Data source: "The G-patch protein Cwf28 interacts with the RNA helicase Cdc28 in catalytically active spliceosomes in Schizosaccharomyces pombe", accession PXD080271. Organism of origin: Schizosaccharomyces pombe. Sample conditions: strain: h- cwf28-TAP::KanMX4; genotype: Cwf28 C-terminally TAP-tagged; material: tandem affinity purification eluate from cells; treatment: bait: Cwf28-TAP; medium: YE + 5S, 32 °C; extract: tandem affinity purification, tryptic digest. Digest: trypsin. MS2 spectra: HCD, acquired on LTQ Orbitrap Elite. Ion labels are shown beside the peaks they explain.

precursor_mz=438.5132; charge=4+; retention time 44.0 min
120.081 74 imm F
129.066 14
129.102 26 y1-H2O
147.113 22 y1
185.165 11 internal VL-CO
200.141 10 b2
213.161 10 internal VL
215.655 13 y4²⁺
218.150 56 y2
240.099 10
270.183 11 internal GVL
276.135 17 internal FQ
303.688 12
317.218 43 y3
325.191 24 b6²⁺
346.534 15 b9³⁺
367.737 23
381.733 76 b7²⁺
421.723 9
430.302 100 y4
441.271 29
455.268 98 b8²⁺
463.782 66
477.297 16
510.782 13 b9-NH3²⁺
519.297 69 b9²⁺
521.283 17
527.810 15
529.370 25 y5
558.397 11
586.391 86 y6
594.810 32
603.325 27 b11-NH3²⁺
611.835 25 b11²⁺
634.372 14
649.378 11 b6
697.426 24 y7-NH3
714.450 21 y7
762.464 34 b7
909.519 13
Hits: {"KAIHQALFQQGVLVAK": "near certain"}
Modifications: none; Molecular formula: C81H135N23O20; Error: -1.0 ppm; Backbone bonds with an ion: 11 of 15; Measured neutral mass: 1750.024 Da; Order not fixed by the main ion series: K1-A2, I3-A6